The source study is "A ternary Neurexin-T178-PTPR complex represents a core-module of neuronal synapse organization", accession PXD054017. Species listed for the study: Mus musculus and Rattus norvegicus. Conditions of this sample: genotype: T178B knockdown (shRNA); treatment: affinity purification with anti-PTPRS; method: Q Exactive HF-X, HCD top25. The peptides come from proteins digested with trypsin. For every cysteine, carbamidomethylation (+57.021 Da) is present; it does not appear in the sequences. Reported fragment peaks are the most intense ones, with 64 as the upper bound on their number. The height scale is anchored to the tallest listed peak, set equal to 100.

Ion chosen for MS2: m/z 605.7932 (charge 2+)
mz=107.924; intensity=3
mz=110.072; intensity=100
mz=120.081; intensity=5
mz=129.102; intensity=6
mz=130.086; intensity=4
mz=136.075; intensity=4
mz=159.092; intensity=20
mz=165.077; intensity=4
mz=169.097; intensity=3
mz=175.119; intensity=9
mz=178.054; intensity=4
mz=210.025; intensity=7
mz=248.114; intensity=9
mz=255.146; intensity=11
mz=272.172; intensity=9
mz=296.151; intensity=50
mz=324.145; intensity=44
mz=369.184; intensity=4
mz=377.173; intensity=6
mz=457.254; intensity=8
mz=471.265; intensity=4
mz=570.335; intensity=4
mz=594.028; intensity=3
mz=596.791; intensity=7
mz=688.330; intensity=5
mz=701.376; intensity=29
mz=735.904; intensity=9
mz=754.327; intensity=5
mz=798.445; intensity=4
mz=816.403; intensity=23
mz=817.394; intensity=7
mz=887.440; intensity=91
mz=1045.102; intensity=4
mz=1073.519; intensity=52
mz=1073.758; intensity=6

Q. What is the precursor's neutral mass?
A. The expression (m/z − 1.00728) × 2 evaluates to 1209.572 Da.

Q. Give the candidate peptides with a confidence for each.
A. HWADMLANPR
How sure: secure

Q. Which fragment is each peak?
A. 175.119 [y1]; 272.172 [y2]; 457.254 [y4]; 570.335 [y5]; 701.376 [y6]; 816.403 [y7]; 887.440 [y8]; 1073.519 [y9]; 324.145 [b2]; 754.327 [b6]; 255.146 [y2-NH3]; 369.184 [y3-NH3]; 377.173 [b3-H2O]; 296.151 [a2]; 596.791 [parent-H2O^2+]; 110.072 [imm. H]; 159.092 [imm. W]

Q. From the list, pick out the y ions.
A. y1, y2, y4, y5, y6, y7, y8 and y9.